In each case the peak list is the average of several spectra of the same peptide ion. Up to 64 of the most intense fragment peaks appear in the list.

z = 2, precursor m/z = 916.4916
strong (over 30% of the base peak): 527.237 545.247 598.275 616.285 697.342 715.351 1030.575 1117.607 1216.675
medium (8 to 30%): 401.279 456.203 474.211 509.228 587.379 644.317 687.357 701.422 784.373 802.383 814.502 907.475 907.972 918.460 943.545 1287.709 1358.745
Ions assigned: 401.28 (y3+); 587.38 (y5+); 701.42 (y6+); 814.50 (y7+); 943.55 (y8+); 1030.58 (y9+); 1117.61 (y10+); 1216.68 (y11+); 1287.71 (y12+); 1358.75 (y13+); 474.21 (b5+); 545.25 (b6+); 616.29 (b7+); 715.35 (b8+); 802.38 (b9+); 456.20 (b5-H2O+); 527.24 (b6-H2O+); 598.28 (b7-H2O+); 697.34 (b8-H2O+); 784.37 (b9-H2O+); 687.36 (a8+); 907.48 (prec-H2O++); 907.97 (prec-NH3++)
Peptide call: TAAETAAVSSELNSVLLR
Match probability: 99%
Modifications: none | Theoretical neutral mass: 1830.9687 Da | Bonds covered: 10 of 17 | Order not shown by the fragments: T1-T5, S14-V15, L16-R18

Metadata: Sample species: Zea mays. Frag. method: CID.